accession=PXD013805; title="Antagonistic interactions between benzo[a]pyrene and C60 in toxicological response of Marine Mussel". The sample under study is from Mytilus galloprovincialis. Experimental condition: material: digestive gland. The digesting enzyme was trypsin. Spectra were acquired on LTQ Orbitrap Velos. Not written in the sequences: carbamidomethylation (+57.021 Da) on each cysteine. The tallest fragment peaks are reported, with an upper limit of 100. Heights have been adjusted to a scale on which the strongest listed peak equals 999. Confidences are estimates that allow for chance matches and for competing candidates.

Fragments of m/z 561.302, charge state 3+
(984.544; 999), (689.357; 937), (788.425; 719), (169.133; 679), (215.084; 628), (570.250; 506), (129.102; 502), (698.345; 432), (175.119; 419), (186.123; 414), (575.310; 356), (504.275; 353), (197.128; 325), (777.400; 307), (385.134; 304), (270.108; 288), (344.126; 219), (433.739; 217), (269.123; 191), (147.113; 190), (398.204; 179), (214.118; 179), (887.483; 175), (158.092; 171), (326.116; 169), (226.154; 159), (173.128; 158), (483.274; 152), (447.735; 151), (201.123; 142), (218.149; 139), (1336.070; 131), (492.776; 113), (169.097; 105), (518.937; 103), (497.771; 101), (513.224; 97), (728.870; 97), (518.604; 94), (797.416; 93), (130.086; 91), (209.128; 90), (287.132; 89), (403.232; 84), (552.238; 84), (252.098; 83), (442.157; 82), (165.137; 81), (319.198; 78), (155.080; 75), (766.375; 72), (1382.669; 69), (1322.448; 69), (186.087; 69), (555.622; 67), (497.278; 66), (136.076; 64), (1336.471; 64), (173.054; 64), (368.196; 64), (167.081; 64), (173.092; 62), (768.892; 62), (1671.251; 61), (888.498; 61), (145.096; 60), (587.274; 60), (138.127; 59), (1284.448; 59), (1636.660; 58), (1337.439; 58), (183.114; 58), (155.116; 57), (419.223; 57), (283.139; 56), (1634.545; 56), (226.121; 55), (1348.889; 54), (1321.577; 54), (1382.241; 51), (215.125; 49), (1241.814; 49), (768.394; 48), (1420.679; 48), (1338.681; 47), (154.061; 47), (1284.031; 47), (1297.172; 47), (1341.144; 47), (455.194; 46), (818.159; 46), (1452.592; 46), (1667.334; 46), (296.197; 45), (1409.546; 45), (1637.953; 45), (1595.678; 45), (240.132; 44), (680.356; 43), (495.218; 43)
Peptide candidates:
#1 KPGDDGKPVVNATVER 0.99
Mods: none
Elemental formula: C71H120N22O25
Bond coverage: 13 of 15
Protein: Microsomal glutathione S-transferase 1 (MGAL_10B073910, A0A8B6DP64)
Position in protein: 54-69
Annotated peaks:
AT-CO internal: 145.096
PG internal: 155.080
y1-NH3: 158.092
PV-CO internal: 169.133
GD internal: 173.054
AT internal: 173.092
TV-CO internal: 173.128
y1: 175.119
TV-H2O internal: 183.114
NA internal: 186.087
GK internal: 186.123
PV internal: 197.128
TV internal: 201.123
b2-NH3: 209.128
VN internal: 214.118
b2: 226.154
PGD internal: 270.108
y2-NH3: 287.132
PVV internal: 296.197
PGDD internal: 385.134
b4: 398.204
y3: 403.232
PGDDG internal: 442.157
b9 2+: 447.735
y9 2+: 492.776
b5-H2O: 495.218
b10 2+: 497.278
y4: 504.275
b5: 513.224
y15 3+: 518.604
y15 3+ isotope: 518.937
b6-H2O: 552.238
precursor-NH3 3+: 555.622
b6: 570.250
y5: 575.310
y6: 689.357
b7: 698.345
y14 2+: 728.870
y15-H2O 2+: 768.394
y15-NH3 2+: 768.892
y15 2+: 777.400
y7: 788.425
y8: 887.483
y9: 984.544
y13-NH3: 1382.669